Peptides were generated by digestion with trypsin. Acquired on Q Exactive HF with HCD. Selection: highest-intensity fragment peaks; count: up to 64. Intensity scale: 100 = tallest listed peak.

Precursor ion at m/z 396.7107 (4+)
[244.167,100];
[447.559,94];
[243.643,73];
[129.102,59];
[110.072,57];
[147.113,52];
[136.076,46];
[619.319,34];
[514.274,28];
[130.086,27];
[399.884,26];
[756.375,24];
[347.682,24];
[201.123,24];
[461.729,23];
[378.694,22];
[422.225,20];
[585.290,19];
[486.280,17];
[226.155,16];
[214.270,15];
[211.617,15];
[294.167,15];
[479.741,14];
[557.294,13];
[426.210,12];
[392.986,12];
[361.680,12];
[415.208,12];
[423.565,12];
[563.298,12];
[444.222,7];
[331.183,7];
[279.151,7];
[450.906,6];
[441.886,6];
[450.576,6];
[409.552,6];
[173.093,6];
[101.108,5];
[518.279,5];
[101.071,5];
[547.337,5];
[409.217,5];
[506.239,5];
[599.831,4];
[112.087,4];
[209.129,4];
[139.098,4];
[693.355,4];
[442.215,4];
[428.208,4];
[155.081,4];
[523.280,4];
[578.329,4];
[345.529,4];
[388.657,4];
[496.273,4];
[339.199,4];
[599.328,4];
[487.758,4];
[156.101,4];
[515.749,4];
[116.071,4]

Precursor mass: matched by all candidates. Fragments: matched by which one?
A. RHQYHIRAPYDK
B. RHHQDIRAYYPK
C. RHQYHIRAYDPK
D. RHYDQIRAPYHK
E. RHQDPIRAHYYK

Candidate C.

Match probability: 0.99
Peak annotations: y1 147.113, y2 244.167, b2 294.167, b3 422.225, b3++ 211.617, b4 585.290, b5++ 361.680, b6+++ 279.151, b7++ 496.273, b7+++ 331.183, b9+++ 409.217, b10+++ 447.559, y1-H2O 129.102, y1-NH3 130.086, y2-H2O 226.155, b7-NH3++ 487.758, b8-NH3++ 523.280, a4 557.294, internal-RAYD 506.239, Q immonium 101.071, K immonium 101.108, H immonium 110.072, R-NH3 immonium 112.087, Y immonium 136.076, b9+++ iso1 409.552